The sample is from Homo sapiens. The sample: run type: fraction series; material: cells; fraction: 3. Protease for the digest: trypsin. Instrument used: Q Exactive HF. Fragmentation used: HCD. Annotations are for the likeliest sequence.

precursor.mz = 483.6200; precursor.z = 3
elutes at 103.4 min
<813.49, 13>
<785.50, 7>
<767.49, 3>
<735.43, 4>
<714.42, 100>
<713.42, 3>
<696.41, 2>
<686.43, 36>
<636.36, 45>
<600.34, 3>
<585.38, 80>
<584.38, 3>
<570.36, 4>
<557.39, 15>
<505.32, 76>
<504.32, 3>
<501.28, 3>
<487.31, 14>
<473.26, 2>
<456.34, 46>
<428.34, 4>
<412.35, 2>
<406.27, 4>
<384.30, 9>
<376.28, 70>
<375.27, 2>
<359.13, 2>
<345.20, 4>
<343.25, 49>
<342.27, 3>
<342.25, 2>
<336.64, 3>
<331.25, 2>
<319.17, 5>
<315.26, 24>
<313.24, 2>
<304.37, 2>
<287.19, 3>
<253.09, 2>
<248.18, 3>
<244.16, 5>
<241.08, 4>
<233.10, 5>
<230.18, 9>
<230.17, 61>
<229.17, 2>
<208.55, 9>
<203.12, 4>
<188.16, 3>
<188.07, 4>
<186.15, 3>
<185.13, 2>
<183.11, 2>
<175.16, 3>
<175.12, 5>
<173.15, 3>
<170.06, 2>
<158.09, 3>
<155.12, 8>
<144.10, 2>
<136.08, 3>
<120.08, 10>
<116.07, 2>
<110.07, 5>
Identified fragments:
376.28,y1
505.32,y2
636.36,y3
735.43,y4
343.25,b1
456.34,b2
585.38,b3
714.42,b4
813.49,b5
487.31,y2-H2O
244.16,y2-H2O++
696.41,b4-H2O
315.26,a1
428.34,a2
557.39,a3
686.43,a4
785.50,a5
230.17,tag ion
Putative peptide: [TMT6plex]-ILEEVMEK[TMT6plex]
Estimated confidence: 0.99
Not ruled out: -
Formula: C59[13C]8H115N11[15N]2O19S | Theoretical neutral mass: 1447.8362 Da | Explained intensity: 80% | Protein match: Endoplasmic reticulum junction formation protein lunapark (LNPK, Q9C0E8) | Residues: 119-126 | Organism: Homo sapiens | Stretches of unproven order: none